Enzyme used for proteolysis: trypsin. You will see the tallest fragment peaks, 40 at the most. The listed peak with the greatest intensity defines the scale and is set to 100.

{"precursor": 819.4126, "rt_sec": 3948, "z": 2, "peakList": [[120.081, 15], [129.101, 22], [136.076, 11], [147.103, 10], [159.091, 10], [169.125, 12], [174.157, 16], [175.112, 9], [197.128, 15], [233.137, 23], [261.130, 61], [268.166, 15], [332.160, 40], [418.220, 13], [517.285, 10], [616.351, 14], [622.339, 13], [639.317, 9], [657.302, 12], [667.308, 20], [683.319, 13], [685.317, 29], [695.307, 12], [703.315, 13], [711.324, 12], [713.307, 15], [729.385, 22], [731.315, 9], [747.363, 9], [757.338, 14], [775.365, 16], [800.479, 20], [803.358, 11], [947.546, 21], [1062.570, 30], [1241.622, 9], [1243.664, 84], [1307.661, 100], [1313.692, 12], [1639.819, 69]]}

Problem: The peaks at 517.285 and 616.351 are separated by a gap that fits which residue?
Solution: The two peaks differ by 99.066; this matches valine (V), residue mass 99.068.

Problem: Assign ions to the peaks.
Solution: immonium F 120.081, immonium W 159.091, b2-64 197.128, b2 261.130, b3-64 268.166, b3 332.160, y3 418.220, y4 517.285, y5 616.351, y7 800.479, y8 947.546, y9 1062.570, y12-64 1313.692

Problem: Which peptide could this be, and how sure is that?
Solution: M[Oxidation]LAPM[Oxidation]DFAIVVGWR (prob. 0.99)

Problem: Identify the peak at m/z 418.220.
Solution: The ion observed at m/z 418.220 is y3. It represents the last 3 residues (GWR), charge 1+.

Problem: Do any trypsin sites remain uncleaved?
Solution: It has none.

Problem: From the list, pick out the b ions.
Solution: b2 and b3.